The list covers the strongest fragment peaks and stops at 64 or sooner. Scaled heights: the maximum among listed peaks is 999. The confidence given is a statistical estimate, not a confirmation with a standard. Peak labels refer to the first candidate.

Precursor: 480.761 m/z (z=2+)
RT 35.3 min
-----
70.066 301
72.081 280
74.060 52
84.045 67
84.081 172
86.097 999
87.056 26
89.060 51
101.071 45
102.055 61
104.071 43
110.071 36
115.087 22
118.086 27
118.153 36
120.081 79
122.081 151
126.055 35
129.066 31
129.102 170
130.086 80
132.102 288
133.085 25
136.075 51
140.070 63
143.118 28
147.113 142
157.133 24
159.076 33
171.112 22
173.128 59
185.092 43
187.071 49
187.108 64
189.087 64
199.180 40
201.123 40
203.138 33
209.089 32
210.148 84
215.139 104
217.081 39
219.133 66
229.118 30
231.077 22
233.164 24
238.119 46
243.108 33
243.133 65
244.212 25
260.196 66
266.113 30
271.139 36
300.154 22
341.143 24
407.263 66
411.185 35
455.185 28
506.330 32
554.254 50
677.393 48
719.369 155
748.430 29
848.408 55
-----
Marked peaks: immonium L/I = 86.097; immonium V = 72.081; immonium K-NH3 = 84.081; y1-H2O = 129.102; y1 = 147.113; y1-NH3 = 130.086; immonium F = 120.081; a1 = 84.045; y2 = 260.196; y3 = 407.263; immonium T = 74.060; b6 = 554.254; y6 = 677.393; immonium Q = 101.071; a2 = 185.092; int. GNV = 271.139; int. AGN = 243.108; y4 = 506.330; int. AG = 129.066; b3-H2O = 266.113; y7 = 748.430; b5 = 455.185; immonium N = 87.056; b4 = 341.143
Ranking: {"[-17.0265]-QTAGNVFLK": "secure, 99%"}
Modified residues: cyclisation to pyroglutamate on the N-terminus | Bonds covered: 7 of 8 | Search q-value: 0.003 | Organism: Homo sapiens

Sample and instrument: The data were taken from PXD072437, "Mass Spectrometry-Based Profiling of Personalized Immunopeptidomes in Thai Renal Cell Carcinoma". The sample was prepared from Homo sapiens. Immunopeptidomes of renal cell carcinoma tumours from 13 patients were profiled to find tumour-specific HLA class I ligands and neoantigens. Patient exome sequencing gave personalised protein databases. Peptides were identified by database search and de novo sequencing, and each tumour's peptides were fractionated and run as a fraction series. The sample: material: kidney tumour tissue; clinical group: renal cell carcinoma; extract: HLA class I immunopeptides (W6/32 immunoprecipitation); fraction: 2. Data were acquired on peptides that had not been treated with a protease. Measurements were performed with Q Exactive HF as the instrument.